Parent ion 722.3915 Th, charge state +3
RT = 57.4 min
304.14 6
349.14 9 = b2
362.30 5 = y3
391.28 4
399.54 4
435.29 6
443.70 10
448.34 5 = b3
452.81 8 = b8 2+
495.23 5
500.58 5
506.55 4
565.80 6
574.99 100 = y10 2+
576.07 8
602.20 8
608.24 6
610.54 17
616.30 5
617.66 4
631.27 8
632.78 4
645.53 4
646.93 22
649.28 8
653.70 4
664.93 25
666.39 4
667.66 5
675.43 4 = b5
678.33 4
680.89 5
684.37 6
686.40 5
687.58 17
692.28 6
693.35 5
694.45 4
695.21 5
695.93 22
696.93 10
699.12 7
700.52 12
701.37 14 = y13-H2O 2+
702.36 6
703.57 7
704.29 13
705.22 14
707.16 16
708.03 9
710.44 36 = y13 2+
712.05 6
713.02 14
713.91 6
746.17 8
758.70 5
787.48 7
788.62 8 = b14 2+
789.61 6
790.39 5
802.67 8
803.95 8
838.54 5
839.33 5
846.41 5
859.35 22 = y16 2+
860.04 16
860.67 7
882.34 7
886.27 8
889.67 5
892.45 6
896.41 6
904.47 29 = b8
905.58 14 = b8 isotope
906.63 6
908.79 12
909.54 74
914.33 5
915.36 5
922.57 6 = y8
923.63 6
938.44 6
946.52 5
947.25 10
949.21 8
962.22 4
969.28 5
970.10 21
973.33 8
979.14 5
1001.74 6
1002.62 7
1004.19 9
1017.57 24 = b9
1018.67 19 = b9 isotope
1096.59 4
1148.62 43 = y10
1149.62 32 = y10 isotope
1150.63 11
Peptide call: YK(cam)VLNASAIPEGQFIDSKK
Confidence: 55%
Runners-up: (cam)-YKVLNASAIPEGQFIDSKK (prob. 30%)
Positional isomers that this scan does not fully resolve.
Precursor neutral mass: 2164.153 Da

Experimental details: The sample analysed here came from Mus musculus. Sample conditions: strain: C57BL/6J; material: soleus muscle; treatment: hindlimb unloading. Protein digestion was performed with trypsin. Recorded on LTQ Orbitrap Elite. The fragment scans are low resolution (about ±0.5 m/z).